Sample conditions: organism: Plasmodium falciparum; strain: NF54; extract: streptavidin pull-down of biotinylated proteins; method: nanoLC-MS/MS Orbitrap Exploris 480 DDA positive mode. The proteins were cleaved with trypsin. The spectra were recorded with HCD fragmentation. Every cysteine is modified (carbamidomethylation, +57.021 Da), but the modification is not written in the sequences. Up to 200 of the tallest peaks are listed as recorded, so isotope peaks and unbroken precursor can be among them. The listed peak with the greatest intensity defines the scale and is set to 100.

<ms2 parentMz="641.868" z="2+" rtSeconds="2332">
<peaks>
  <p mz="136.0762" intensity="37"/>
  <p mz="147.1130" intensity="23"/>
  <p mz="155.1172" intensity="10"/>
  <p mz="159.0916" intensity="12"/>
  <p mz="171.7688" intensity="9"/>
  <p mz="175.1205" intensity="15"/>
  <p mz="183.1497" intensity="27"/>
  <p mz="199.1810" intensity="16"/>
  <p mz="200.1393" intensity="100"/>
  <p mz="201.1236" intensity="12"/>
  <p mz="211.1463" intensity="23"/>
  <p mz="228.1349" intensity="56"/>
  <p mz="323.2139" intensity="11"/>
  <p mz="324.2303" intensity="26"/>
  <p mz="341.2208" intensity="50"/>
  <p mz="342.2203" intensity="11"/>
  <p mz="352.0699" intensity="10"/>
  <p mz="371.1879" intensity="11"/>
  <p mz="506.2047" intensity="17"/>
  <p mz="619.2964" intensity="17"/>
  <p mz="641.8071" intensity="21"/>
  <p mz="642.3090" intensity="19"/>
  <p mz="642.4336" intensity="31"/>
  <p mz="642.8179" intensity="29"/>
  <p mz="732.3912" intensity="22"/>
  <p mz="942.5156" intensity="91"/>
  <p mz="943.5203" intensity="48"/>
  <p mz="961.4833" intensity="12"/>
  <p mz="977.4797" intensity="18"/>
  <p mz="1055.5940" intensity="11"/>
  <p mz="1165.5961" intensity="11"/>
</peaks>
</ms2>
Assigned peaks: 147.1130 [y1] | 183.1497 [internal LP-CO] | 200.1393 [a2] | 211.1463 [internal LP] | 228.1349 [b2] | 323.2139 [b3-H2O] | 324.2303 [internal LLP] | 341.2208 [b3] | 506.2047 [y4] | 619.2964 [y5] | 732.3912 [y6] | 942.5156 [y8] | 943.5203 [y8 M+1] | 1055.5940 [y9]
Peptide: NLLPLLIDDEK (prob. 0.99)
Modified residues: none
Formula: C58H99N13O19
Share of listed intensity explained: 65%
Bond coverage: 6 of 10
Order not shown by the fragments: N1-L2, P4-L5, D8-E10